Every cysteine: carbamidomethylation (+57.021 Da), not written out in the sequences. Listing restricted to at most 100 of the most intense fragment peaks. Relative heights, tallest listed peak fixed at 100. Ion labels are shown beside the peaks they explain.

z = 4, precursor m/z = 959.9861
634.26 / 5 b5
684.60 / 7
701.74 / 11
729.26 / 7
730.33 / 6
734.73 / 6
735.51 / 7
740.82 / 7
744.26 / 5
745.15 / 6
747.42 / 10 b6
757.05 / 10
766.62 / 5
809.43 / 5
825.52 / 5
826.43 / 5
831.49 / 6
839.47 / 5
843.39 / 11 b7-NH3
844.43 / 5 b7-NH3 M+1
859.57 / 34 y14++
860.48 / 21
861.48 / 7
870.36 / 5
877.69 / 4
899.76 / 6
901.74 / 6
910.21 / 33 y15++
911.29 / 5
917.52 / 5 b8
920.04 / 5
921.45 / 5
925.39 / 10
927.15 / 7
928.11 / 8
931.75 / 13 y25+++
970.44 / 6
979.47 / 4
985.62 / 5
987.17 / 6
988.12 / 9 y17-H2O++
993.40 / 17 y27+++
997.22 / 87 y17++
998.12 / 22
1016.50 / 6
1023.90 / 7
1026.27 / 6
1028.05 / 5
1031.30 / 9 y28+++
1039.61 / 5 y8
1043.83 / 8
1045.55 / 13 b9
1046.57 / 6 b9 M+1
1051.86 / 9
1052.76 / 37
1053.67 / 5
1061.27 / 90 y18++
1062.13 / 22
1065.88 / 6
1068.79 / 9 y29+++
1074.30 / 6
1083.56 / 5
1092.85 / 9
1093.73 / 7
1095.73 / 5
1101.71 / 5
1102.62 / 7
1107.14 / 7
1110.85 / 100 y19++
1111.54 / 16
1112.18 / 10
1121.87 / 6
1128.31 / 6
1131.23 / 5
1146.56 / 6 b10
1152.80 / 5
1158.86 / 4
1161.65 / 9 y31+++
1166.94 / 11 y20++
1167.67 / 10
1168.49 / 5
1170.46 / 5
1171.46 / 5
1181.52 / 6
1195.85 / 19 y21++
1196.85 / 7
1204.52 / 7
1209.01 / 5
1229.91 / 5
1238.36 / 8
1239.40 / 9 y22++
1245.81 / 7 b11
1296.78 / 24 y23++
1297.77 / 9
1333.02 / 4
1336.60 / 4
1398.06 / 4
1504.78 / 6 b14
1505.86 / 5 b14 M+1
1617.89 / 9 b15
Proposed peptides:
#1 LNQYDLLGQTVDSGIVQSSTGEYVVMTTHFHLKR (prob. 99%)
Mods: none | Formula: C169H266N46O54S | Precursor mass error: -1.3 ppm | Intensity explained: 51% | Cleavages seen: 17 of 33 | Source protein: Gamma-aminobutyric acid receptor subunit alpha-1 (Gabra1, P62812) | Protein's organism: Mus musculus | Neutral mass: 3835.915 Da | Order not fixed by the main ion series: L1-Q3, Y4-D5, G21-M26, T27-R34

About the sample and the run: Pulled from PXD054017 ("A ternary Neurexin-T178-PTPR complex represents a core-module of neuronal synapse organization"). Species listed for the study: Mus musculus and Rattus norvegicus. Sample details: material: brain membrane fraction; treatment: affinity purification with anti-GBRG2; method: Orbitrap Elite, CID top10. The protease here was trypsin. The fragment scans are low resolution (about ±0.5 m/z).